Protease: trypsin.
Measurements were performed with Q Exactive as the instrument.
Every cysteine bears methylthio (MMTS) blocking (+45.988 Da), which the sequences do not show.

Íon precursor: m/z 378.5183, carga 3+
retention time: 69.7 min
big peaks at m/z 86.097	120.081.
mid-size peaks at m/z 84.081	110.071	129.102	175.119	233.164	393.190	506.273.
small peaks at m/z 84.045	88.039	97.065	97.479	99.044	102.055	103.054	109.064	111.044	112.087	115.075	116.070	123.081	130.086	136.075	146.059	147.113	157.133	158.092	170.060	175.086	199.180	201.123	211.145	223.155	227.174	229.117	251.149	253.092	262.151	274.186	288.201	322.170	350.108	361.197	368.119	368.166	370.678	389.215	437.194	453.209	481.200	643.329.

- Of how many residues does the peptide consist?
  Length: 9 residues.

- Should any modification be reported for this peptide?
  No, none.

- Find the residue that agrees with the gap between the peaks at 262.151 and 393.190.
  The peaks are 131.039 apart, matching methionine (M) with residue mass 131.040.

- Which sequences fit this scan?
  FIDDHIMSR, probability 0.99

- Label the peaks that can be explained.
  175.119: y1 | 262.151: y2 | 393.190: y3 | 506.273: y4 | 643.329: y5 | 322.170: y5^2 | 437.194: y7^2 | 158.092: y1-17 | 370.678: y6-18^2 | 233.164: a2 | 201.123: int. ID-28 | 223.155: int. HI-28 | 229.117: int. ID | 251.149: int. HI | 253.092: int. DH | 368.119: int. DDH | 481.200: int. IDDH | 86.097: imm L/I | 88.039: imm D | 110.071: imm H | 112.087: imm R-17 | 120.081: imm F